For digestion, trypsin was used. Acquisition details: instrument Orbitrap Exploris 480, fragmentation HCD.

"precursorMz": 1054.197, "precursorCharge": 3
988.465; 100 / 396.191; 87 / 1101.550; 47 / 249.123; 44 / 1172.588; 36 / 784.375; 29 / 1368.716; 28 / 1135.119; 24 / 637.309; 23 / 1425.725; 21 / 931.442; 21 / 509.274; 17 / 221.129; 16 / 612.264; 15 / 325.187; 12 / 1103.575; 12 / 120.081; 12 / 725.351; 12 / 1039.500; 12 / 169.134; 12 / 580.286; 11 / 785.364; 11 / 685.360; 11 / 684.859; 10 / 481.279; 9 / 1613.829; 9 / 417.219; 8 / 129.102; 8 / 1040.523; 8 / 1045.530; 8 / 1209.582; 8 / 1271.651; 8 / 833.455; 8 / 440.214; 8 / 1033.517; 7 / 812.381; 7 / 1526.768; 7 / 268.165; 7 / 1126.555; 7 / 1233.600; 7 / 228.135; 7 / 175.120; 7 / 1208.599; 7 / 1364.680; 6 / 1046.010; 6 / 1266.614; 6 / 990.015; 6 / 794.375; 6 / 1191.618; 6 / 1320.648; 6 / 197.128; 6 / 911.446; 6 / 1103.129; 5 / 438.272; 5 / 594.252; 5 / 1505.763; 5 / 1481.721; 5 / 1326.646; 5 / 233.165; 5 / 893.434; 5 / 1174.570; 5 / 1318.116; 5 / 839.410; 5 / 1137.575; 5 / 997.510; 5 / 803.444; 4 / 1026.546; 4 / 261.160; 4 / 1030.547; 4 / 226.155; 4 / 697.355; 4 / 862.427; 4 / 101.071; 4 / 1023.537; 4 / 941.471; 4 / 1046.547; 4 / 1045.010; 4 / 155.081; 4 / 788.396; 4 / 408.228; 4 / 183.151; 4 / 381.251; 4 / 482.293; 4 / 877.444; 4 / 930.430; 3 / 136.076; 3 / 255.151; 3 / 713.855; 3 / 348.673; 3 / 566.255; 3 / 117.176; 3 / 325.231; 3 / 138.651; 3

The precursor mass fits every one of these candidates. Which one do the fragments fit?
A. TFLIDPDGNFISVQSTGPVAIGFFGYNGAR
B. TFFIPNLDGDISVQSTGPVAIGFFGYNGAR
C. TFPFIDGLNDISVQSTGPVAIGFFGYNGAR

The answer is B. Matched b and y ions stand at 18 for A, 22 for B and 18 for C.

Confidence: 99%
Assigned peaks: immonium Q 101.071, immonium F 120.081, immonium Y 136.076, GP internal 155.081, PV-CO internal 169.134, y1 175.120, PV internal 197.128, a2 221.129, NL internal 228.135, FI-CO internal 233.165, b2 249.123, FI internal 261.160, PVA internal 268.165, IPN internal 325.187, PVAI internal 381.251, b3 396.191, FFI internal 408.228, y4 417.219, IPNL internal 438.272, PNLD internal 440.214, a4 481.279, b4 509.274, y5 580.286, PNLDGD internal 612.264, y6 637.309, y13^2 684.859, y13^2 iso1 685.360, y7 784.375, b7 833.455, y17-H2O^2 862.427, y8 931.442, y9 988.465, y10 1101.550, y11 1172.588, b11 1233.600, y12 1271.651, b12 1320.648, y26^2 1326.646, y13 1368.716, y14 1425.725, y15 1526.768, y16 1613.829